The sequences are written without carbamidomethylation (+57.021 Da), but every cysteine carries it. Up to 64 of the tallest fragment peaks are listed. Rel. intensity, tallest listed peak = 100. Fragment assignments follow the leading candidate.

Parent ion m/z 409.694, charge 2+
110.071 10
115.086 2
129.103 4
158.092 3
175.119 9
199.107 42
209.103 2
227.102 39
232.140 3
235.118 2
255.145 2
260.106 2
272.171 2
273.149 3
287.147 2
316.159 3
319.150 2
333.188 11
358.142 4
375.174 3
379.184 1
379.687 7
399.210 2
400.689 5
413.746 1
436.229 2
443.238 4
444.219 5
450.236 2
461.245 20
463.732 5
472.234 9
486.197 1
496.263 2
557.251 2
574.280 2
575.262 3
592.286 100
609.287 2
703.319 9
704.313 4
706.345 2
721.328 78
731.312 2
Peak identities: 158.09 [y1-NH3], 175.12 [y1], 199.11 [a2], 227.10 [b2], 232.14 [y2], 260.11 [int(MQ)], 316.16 [y3-NH3], 333.19 [y3], 358.14 [b3], 400.69 [p-H2O++], 443.24 [y4-H2O], 444.22 [y4-NH3], 461.25 [y4], 486.20 [b4], 574.28 [y5-H2O], 575.26 [y5-NH3], 592.29 [y5], 703.32 [y6-H2O], 721.33 [y6]
Top candidate: PEMQTGR
Reliability: 0.99
Mods: none; Chemical formula: C32H55N11O12S; Theoretical neutral mass: 817.3752 Da; Backbone bonds with an ion: 6 of 6; From protein: EGF-containing fibulin-like extracellular matrix protein 1 (EFEMP1, Q12805); Organism: Homo sapiens

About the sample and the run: The sample was sourced from Homo sapiens. Fragmentation = HCD.